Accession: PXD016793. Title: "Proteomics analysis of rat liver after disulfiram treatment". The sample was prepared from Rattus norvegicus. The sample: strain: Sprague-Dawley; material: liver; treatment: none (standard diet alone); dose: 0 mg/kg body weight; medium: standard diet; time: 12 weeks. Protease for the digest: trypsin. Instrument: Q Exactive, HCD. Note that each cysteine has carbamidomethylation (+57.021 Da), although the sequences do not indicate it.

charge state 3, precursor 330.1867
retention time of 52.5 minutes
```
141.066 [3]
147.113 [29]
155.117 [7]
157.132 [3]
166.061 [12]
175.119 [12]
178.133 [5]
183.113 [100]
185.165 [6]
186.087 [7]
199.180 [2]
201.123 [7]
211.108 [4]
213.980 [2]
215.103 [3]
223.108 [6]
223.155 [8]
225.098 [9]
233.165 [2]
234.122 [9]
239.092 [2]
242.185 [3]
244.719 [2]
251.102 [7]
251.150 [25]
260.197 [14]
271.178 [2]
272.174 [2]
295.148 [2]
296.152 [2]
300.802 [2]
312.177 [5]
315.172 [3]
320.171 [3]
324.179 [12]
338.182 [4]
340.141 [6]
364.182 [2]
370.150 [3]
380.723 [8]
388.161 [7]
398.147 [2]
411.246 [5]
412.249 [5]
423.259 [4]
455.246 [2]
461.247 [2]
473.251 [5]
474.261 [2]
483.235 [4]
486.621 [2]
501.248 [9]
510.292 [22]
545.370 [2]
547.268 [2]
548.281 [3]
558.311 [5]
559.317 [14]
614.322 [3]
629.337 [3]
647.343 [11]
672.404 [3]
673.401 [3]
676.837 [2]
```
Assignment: EVLHSYLK
Assignment confidence: 99%
Mods: none
Formula: C46H73N11O13
Error: -0.7 ppm
Explained intensity: 32%
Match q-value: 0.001
Order taken from the database: E1-V2
Explained peaks:
```
141.066 [3] <none>
147.113 [29] <y_1>
155.117 [7] <none>
157.132 [3] <none>
166.061 [12] <none>
175.119 [12] <none>
178.133 [5] <none>
183.113 [100] <none>
185.165 [6] <none>
186.087 [7] <none>
199.180 [2] <none>
201.123 [7] <a_2>
211.108 [4] <b_2-H2O>
213.980 [2] <none>
215.103 [3] <none>
223.108 [6] <none>
223.155 [8] <none>
225.098 [9] <none>
233.165 [2] <none>
234.122 [9] <none>
239.092 [2] <none>
242.185 [3] <y_2-H2O>
244.719 [2] <none>
251.102 [7] <none>
251.150 [25] <none>
260.197 [14] <y_2>
271.178 [2] <none>
272.174 [2] <none>
295.148 [2] <none>
296.152 [2] <none>
300.802 [2] <none>
312.177 [5] <none>
315.172 [3] <y_5-H2O++>
320.171 [3] <internal-LHS-H2O>
324.179 [12] <y_5++>
338.182 [4] <internal-LHS>
340.141 [6] <none>
364.182 [2] <none>
370.150 [3] <internal-HSY-H2O>
380.723 [8] <y_6++>
388.161 [7] <internal-HSY>
398.147 [2] <none>
411.246 [5] <none>
412.249 [5] <none>
423.259 [4] <y_3>
455.246 [2] <none>
461.247 [2] <b_4-H2O>
473.251 [5] <none>
474.261 [2] <none>
483.235 [4] <none>
486.621 [2] <none>
501.248 [9] <internal-LHSY>
510.292 [22] <y_4>
545.370 [2] <none>
547.268 [2] <none>
548.281 [3] <b_5-H2O>
558.311 [5] <none>
559.317 [14] <none>
614.322 [3] <none>
629.337 [3] <y_5-H2O>
647.343 [11] <y_5>
672.404 [3] <none>
673.401 [3] <none>
676.837 [2] <none>
```